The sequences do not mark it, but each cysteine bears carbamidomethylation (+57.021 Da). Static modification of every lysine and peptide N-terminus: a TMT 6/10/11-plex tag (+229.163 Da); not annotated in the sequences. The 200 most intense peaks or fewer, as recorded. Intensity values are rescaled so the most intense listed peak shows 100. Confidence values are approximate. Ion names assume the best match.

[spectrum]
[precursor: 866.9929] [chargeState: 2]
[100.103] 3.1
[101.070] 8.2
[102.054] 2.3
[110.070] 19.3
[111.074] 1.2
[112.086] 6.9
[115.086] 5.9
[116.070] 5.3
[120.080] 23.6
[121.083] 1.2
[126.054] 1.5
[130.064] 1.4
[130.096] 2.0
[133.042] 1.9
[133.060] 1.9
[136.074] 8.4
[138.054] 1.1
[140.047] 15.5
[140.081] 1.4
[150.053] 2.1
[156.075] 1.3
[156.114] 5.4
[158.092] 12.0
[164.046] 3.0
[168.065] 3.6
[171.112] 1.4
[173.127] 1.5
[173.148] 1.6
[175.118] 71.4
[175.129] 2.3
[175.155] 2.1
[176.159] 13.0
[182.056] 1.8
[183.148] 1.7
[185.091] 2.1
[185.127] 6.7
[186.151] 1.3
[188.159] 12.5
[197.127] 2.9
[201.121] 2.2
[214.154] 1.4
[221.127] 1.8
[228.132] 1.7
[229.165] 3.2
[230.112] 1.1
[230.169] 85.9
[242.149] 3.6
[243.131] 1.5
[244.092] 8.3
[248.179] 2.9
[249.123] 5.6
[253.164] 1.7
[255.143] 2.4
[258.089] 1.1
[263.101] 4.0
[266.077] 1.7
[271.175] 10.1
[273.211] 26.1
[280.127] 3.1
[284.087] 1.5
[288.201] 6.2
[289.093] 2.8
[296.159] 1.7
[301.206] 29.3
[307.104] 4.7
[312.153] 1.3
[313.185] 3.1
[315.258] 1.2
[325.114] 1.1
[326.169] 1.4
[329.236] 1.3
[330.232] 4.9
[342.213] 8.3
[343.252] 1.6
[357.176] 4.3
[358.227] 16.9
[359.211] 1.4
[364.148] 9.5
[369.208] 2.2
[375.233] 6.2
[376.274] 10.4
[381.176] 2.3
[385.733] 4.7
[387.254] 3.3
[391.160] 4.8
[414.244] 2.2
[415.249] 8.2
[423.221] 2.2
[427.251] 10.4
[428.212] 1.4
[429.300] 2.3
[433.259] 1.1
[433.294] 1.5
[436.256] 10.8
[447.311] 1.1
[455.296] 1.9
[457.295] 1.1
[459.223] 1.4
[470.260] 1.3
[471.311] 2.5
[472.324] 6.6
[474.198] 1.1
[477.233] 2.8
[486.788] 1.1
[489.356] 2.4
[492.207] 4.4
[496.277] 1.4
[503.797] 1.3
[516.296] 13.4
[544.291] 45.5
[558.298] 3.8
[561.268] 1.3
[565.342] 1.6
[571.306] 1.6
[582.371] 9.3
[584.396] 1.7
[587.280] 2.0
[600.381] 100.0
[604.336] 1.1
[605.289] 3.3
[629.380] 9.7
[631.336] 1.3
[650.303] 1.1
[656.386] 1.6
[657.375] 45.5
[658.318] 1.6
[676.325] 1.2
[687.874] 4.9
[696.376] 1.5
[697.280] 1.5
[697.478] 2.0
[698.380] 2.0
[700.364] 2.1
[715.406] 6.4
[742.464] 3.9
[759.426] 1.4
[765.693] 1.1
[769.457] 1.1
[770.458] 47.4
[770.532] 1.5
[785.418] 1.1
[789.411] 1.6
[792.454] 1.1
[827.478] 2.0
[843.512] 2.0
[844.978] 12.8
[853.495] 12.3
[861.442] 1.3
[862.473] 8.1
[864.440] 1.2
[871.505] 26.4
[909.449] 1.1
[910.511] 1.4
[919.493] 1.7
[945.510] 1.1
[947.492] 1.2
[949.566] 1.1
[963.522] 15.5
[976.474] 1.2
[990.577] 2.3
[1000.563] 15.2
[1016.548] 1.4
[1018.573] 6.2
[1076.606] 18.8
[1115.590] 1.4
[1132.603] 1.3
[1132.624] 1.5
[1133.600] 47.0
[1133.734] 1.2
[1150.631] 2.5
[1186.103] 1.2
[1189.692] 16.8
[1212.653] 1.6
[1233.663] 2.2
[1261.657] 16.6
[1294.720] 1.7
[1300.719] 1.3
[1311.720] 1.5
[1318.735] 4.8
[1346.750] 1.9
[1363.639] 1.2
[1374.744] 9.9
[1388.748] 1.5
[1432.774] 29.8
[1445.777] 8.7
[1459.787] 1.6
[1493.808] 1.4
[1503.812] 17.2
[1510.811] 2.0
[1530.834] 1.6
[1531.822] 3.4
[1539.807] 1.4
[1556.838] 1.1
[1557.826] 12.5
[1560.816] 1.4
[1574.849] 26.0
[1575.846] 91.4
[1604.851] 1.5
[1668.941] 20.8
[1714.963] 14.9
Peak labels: 175.118 [y1] | 288.201 [y2] | 472.324 [y4] | 600.381 [y5] | 715.406 [y6] | 862.473 [y7] | 963.522 [y8] | 1076.606 [y9] | 1189.692 [y10] | 1318.735 [y11] | 1432.774 [y13] | 301.206 [b1] | 358.227 [b2] | 415.249 [b3] | 544.291 [b4] | 657.375 [b5] | 770.458 [b6] | 871.505 [b7] | 1018.573 [b8] | 1133.600 [b9] | 1261.657 [b10] | 1374.744 [b11] | 1445.777 [b12] | 158.092 [y1-NH3] | 271.175 [y2-NH3] | 342.213 [y3-NH3] | 455.296 [y4-NH3] | 698.380 [y6-NH3] | 945.510 [y8-H2O] | 1300.719 [y11-H2O] | 853.495 [b7-H2O] | 1000.563 [b8-H2O] | 1115.590 [b9-H2O] | 273.211 [a1] | 330.232 [a2] | 387.254 [a3] | 516.296 [a4] | 629.380 [a5] | 742.464 [a6] | 843.512 [a7] | 990.577 [a8] | 1233.663 [a10] | 1346.750 [a11] | 185.127 [internal-LA] | 214.154 [internal-QL-CO] | 221.127 [internal-TF-CO] | 242.149 [internal-QL] | 243.131 [internal-EI] | 244.092 [internal-DQ] | 249.123 [internal-TF] | 263.101 [internal-FD] | 313.185 [internal-QLA] | 357.176 [internal-DQL] | 364.148 [internal-TFD] | 391.160 [internal-FDQ] | 428.212 [internal-DQLA] | 477.233 [internal-LTFD] | 492.207 [internal-TFDQ] | 101.070 [immonium Q] | 102.054 [immonium E] | 112.086 [immonium R-NH3] | 120.080 [immonium F] | 230.169 [tag ion] | 121.083 [immonium F isotope]
Possible identities:
1) AGGEILTFDQLALR - 0.99
PTMs: only the fixed ones
Formula: C75[13C]4H130N19[15N]O23
Calculated monoisotopic mass: 1731.9722 Da
Precursor mass error: -0.6 ppm
Matched intensity: 63%
Bond coverage: 13 of 13
Protein match: Large ribosomal subunit protein uL15/eL18 domain-containing protein (NEMVEDRAFT_v1g236404, A7RJH9)
Protein's organism: Nematostella vectensis
Precursor neutral mass: 1731.971 Da
Order not shown by the fragments: none

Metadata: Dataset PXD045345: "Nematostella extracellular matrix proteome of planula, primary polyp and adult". This one is from Nematostella vectensis. The study defines the extracellular matrix proteome (matrisome) of the sea anemone Nematostella vectensis and how it changes across life stages. Decellularized mesoglea from planula larvae (3 dpf), primary polyps (10 dpf) and adults was analysed in biological triplicates by TMT9plex quantitative proteomics with high pH fractionation. The sample: material: decellularized mesoglea (extracellular matrix). The protein sample was treated with trypsin for digestion. Spectrometer: Q Exactive.